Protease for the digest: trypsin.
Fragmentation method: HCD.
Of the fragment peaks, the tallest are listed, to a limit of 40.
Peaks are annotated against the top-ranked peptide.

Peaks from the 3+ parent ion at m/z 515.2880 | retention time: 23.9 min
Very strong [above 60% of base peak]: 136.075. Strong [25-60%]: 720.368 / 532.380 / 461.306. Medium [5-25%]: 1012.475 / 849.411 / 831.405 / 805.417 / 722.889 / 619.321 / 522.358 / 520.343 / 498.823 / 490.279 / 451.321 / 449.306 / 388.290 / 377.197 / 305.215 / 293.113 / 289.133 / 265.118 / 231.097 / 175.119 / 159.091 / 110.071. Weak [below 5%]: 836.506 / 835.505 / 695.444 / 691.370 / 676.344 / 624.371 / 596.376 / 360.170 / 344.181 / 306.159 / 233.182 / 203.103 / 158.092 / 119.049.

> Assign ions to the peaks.
immonium Y (136.075), y_1-17 (158.092), y_1 (175.119), internal ET-28 (203.103), internal ET (231.097), internal YE-28 (265.118), y_2-17 (289.133), internal YE (293.113), cleaved tag (305.215), y_2 (306.159), internal TEL (344.181), y_3-17 (360.170), y_3 (377.197), y_4 (490.279), b_2 (532.380), internal K(tmtpro)Y (596.376), y_5 (619.321), b_3 (695.444), y_6 (720.368), y_9^2 (722.889), y_7-18 (831.405), y_7 (849.411), y_8 (1012.475)

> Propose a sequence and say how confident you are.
{"VK(tmtpro)YETELAMR": "99%"}

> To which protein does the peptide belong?
Keratin, type I cytoskeletal 18 (KRT18, P05783), residues 166 to 175.